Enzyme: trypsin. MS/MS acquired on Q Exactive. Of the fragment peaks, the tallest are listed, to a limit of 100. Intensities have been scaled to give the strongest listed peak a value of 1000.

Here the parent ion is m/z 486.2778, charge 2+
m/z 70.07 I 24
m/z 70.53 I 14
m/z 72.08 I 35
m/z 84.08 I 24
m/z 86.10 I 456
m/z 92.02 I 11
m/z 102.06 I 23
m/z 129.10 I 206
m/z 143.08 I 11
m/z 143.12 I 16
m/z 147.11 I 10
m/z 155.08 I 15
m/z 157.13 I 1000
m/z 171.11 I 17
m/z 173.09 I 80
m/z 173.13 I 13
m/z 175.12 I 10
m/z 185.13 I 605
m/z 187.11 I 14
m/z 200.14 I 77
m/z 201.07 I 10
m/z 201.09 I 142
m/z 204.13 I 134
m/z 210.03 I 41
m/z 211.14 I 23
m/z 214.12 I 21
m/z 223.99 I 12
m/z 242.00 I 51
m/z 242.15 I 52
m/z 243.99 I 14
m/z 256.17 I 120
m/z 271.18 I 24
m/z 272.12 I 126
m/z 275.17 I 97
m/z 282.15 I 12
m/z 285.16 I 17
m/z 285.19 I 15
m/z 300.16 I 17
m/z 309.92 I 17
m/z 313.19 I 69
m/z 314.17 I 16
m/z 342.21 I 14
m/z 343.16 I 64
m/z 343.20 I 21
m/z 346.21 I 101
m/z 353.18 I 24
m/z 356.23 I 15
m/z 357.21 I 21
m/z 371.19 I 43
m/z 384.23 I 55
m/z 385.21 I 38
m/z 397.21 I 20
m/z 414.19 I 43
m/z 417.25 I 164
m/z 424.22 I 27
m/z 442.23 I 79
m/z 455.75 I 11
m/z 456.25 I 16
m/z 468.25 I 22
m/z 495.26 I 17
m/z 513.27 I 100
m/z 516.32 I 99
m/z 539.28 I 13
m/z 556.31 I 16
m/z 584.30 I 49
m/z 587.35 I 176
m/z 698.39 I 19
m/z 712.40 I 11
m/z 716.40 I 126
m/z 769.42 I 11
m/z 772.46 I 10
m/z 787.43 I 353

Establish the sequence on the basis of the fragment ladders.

Charge 2+ and m/z 486.2778 put the neutral mass of the precursor at 970.541 Da.

y fragments, read from the C-terminus, starting with one water and one proton (19.018):
y2 204.13: +185.11 = a mass that would fit G + K
y3 275.17: +71.04 = A
y4 346.21: +71.04 = A
y5 417.25: +71.04 = A
y6 516.32: +99.07 = V
y7 587.35: +71.03 = A
y8 716.40: +129.05 = E
y9 787.43: +71.03 = A
Difference between MH+ and the last y ion: 184.12 = a mass that would fit A + L/I

b-ion ladder, read starting at the N-terminus, from a single proton (1.007):
b2 185.13: +184.12 = a mass that would fit A + L/I
b3 256.17: +71.04 = A
b4 385.21: +129.04 = E
b5 456.25: +71.04 = A

So far the sequence reads [184.12]AEAVAAA[185.11], with masses in place of the unread parts.

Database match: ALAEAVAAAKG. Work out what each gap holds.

184.12 = AL (calculated 184.121)
185.11 = KG (calculated 185.116)
Its calculated mass is 970.545 Da, and the precursor gives 970.541.

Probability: 99%
Explained peaks:
| m/z | ion |
|---|---|
| 72.08 | V immonium |
| 84.08 | K-NH3 immonium |
| 86.10 | L/I immonium |
| 102.06 | E immonium |
| 143.08 | internal AA |
| 143.12 | internal AV-CO |
| 157.13 | a(2) |
| 171.11 | internal AV |
| 173.09 | internal AE-CO |
| 185.13 | b(2) |
| 187.11 | y(2)-NH3 |
| 200.14 | internal AK |
| 201.09 | internal AE |
| 204.13 | y(2) |
| 214.12 | internal AAA |
| 242.15 | internal AVA |
| 256.17 | b(3) |
| 271.18 | internal AAK |
| 272.12 | internal AEA |
| 275.17 | y(3) |
| 282.15 | internal EAV-H2O |
| 300.16 | internal EAV |
| 313.19 | internal AVAA |
| 314.17 | internal LAE |
| 342.21 | internal AAAK |
| 346.21 | y(4) |
| 357.21 | a(4) |
| 371.19 | internal AEAV |
| 385.21 | b(4) |
| 417.25 | y(5) |
| 456.25 | b(5) |
| 516.32 | y(6) |
| 587.35 | y(7) |
| 698.39 | y(8)-H2O |
| 716.40 | y(8) |
| 769.42 | y(9)-H2O |
| 787.43 | y(9) |